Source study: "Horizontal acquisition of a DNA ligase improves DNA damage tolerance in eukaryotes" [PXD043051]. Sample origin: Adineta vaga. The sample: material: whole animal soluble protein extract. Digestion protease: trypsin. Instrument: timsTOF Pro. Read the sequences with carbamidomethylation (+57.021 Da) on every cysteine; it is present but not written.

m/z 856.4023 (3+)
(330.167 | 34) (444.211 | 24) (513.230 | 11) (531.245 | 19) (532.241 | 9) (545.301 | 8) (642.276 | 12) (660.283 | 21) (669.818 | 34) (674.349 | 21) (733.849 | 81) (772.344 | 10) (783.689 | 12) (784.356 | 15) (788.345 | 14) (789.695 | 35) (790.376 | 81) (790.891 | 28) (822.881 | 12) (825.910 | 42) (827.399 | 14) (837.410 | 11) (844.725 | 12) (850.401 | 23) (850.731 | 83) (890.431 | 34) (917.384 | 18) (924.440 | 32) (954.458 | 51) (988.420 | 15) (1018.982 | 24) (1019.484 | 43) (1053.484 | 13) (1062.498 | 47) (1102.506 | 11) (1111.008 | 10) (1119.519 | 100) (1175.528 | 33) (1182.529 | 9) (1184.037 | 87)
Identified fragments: 545.301 [y4]; 674.349 [y5]; 837.410 [y6]; 924.440 [y7]; 1053.484 [y8]; 1182.529 [y9]; 669.818 [y10²⁺]; 733.849 [y11²⁺]; 825.910 [y13²⁺]; 890.431 [y14²⁺]; 954.458 [y15²⁺]; 1018.982 [y16²⁺]; 1062.498 [y17²⁺]; 1119.519 [y18²⁺]; 1184.037 [y19²⁺]; 789.695 [y19³⁺]; 330.167 [b3]; 444.211 [b4]; 531.245 [b5]; 660.283 [b6]; 788.345 [b7]; 917.384 [b8]; 988.420 [b9]; 1111.008 [y18-NH3²⁺]; 1175.528 [y19-NH3²⁺]; 513.230 [b5-H2O]; 642.276 [b6-H2O]; 850.401 [prec-H2O³⁺]; 850.731 [prec-NH3³⁺]; 1019.484 [y16²⁺ 13C]
Potential peptides:
#1 SLENSEQEAIQREESYEEQIR [99%]
Modifications: none; Chemical formula: C105H167N31O44; Calculated mass: 2566.1783 Da; Mass error: +2.6 ppm; Share of listed intensity explained: 83%; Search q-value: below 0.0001